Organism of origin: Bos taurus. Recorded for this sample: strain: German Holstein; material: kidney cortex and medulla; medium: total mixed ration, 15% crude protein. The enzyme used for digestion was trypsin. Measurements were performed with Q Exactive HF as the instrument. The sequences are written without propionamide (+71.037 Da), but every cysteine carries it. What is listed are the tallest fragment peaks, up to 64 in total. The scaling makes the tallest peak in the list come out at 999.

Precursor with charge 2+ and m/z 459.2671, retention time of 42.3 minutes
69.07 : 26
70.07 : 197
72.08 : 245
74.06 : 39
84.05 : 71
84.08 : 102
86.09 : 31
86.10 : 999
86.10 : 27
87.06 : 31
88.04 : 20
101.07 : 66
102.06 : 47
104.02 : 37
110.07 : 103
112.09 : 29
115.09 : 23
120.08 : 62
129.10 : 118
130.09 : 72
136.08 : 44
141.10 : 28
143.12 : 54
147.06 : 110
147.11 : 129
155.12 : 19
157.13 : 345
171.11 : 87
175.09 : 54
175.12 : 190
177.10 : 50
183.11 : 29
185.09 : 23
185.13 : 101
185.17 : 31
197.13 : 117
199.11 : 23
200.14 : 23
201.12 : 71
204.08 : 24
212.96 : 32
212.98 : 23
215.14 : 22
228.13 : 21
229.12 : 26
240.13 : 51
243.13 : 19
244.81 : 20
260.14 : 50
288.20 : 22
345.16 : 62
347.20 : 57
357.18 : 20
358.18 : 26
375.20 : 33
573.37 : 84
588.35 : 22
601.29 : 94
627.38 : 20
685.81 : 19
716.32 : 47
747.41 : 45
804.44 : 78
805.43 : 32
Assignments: 74.06 = imm. T; 86.10 = imm. L/I; 112.09 = imm. R-17; 143.12 = a2; 171.11 = b2; 175.12 = y1; 345.16 = b3; 347.20 = y3; 573.37 = y5; 747.41 = y6; 804.44 = y7
Suggested sequence: IGCIITAR, probability 0.95
Modifications: only the fixed ones; Mass error: +3.5 ppm; Intensity explained: 36%; Bonds covered: 5 of 7; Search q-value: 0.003; Protein match: Aminoacyl tRNA synthetase complex interacting multifunctional protein 1 (AIMP1, Q3ZBX5); Observed mass: 916.520 Da; Residues the ladder does not order: T6-A7